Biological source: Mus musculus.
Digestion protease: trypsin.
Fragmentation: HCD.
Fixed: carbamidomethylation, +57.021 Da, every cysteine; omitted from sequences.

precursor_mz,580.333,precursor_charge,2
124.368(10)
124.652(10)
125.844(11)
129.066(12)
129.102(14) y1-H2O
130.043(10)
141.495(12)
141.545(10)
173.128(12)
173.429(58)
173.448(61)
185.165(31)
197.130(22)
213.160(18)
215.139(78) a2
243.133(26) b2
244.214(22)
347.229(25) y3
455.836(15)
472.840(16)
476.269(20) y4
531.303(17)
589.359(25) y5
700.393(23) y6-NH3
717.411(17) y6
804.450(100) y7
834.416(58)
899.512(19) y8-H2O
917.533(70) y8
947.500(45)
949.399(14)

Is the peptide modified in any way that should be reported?
Negative.

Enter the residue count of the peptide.
Peptide length = 10 residues.

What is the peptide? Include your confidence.
EILSQLESLK (confident)

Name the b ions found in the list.
b2.

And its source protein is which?
Centrosomal protein of 63 kDa (Cep63, Q3UPP8), residues 458 to 467.